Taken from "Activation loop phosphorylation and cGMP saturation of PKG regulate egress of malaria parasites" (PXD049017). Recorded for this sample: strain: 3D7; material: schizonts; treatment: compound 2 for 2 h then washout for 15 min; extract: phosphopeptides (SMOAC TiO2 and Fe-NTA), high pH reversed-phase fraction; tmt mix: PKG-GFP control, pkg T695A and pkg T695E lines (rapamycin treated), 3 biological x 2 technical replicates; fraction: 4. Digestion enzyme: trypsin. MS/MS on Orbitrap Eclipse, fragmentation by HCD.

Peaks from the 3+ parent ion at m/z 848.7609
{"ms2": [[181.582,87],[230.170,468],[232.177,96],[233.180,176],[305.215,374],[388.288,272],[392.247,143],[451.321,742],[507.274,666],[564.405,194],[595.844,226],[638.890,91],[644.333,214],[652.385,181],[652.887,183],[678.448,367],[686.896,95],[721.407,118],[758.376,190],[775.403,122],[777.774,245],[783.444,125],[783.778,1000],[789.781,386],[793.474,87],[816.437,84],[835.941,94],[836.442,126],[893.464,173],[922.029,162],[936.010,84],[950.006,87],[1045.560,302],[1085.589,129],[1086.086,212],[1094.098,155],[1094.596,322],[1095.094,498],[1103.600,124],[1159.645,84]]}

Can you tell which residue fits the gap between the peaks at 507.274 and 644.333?
Here the gap is 137.059, a match for histidine (H) with its residue mass of 137.059.

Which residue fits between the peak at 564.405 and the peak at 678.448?
The residue matching the gap of 114.043 is asparagine (N), residue mass 114.043.

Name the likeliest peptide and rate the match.
[TMTpro]-SDHNK[TMTpro]LS[Phospho]S[Phospho]NDNIK[TMTpro], 99%

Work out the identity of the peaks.
305.215 cleaved tag, 392.247 b1, 451.321 y1, 507.274 b2, 564.405 y2, 595.844 b5++, 644.333 b3, 652.385 b6++, 652.887 b6++ iso1, 678.448 y3, 686.896 b7-H3PO4++, 758.376 b4, 793.474 y4

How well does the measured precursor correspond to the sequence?
m/z calculated: 848.7607. Resulting error: +0.2 ppm.

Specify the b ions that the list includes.
b1, b2, b3, b4, b5 and b6.

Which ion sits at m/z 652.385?
mz=652.385; ion=b6++; description=the first 6 residues (SDHNKL), charge 2+

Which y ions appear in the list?
y1, y2, y3 and y4.